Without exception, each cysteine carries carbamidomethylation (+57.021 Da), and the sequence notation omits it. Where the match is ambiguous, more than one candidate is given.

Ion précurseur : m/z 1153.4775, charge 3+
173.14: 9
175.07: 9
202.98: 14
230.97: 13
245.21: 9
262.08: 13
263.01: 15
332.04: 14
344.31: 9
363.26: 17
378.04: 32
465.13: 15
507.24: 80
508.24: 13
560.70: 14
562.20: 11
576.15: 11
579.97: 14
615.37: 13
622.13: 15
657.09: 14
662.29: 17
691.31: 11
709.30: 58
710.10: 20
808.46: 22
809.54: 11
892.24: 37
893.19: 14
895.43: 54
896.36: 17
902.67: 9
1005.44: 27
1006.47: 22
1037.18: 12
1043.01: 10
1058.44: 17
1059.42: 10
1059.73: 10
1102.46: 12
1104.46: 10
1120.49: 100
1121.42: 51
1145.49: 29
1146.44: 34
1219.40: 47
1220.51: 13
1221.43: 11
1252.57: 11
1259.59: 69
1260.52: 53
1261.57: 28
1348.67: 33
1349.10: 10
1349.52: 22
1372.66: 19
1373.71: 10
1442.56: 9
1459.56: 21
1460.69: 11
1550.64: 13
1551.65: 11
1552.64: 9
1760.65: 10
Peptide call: RSSSEDDDLDVESDFDDASINSYSVSDGSTSR with an M+1 precursor [0.60]; else RSSSEDDDLDVESDFDDASIN[Deamidated]SYSVSDGSTSR [0.20]
Matched peaks for the first candidate:
175.07,y1
245.21,y2-NH3 or y5-H2O++
262.08,y2
363.26,y3
507.24,y5
508.24,y5 isotope
560.70,b10++
662.29,b6
691.31,y7-H2O
709.30,y7
710.10,y7 isotope
808.46,y8
809.54,y8 isotope
892.24,b8
893.19,b8 isotope
895.43,y9
896.36,y9 isotope
1005.44,b9
1006.47,b9 isotope
1058.44,y10
1059.42,y10 isotope
1102.46,b10-H2O
1120.49,b10
1121.42,b10 isotope
1145.49,y11
1219.40,b11
1220.51,b11 isotope
1259.59,y12
1260.52,y12 isotope
1348.67,b12
1372.66,y13
1373.71,y13 isotope
1442.56,y14-NH3
1459.56,y14
1460.69,y14 isotope
1550.64,b14
1551.65,b14 isotope
1760.65,y17

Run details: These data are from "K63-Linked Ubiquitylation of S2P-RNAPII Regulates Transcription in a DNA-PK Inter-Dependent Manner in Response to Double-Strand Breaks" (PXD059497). Sample species: Homo sapiens. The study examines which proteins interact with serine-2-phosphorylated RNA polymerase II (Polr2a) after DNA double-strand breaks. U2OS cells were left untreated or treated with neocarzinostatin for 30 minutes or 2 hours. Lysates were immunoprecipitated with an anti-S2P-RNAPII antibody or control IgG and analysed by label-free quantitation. Recorded for this sample: strain: U2OS; material: cell lysate immunoprecipitate; treatment: neocarzinostatin; time: 2 h; antibody: S2P-RNAPII; extract: immunoprecipitation, on-bead digestion. Digest: trypsin. Peptides were fragmented with HCD and the spectra were recorded on Orbitrap Fusion Lumos. Fragment masses are of low resolution, good to about 0.5 m/z.